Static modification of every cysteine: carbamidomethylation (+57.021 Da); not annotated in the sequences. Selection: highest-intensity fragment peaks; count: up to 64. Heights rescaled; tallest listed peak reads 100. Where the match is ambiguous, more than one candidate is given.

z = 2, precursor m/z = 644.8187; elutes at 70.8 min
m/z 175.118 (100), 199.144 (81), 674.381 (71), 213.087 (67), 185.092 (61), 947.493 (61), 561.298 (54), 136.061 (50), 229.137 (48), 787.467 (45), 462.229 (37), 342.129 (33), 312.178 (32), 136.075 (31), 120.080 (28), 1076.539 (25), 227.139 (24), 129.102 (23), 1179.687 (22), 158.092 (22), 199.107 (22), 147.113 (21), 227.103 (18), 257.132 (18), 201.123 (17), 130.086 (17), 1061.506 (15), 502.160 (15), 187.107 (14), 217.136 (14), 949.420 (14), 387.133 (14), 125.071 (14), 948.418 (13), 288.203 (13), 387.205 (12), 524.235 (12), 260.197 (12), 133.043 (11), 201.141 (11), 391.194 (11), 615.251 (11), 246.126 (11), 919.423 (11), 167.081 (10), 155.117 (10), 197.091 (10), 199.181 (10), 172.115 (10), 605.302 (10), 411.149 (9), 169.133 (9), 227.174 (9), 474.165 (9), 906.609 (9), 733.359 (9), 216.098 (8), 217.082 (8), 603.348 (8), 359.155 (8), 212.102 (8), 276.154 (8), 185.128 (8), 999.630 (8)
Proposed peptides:
1. DPECLLVATDR (probable, 90%)
Chemical formula: C53H89N15O20S; Mass error: +7.7 ppm; Protein match: Chronophin (PDXP, Q96GD0); Position in protein: 168-178; Protein's organism: Homo sapiens; Neutral mass: 1287.623 Da; Residues whose order the peaks leave open: D1-P2, T9-D10
Marked peaks:
imm C(cam) 133.04
y_1-NH3 158.09
y_1 175.12
a_2 185.09
internal PE-CO 199.11
internal LL-CO 199.18
b_2 213.09
internal TD 217.08
internal PE 227.10
internal LL 227.17
b_3 342.13
internal PEC 387.13
internal CLL 387.21
y_3 391.19
y_4 462.23
a_4 474.17
b_4 502.16
y_5 561.30
y_6 674.38
y_7 787.47
y_8 947.49
y_9 1076.54

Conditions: Sample source (organism): Homo sapiens. The sample: strain: OCI-AML5; material: cells. For digestion, trypsin was used. Instrument: Q Exactive HF (fragmentation by HCD).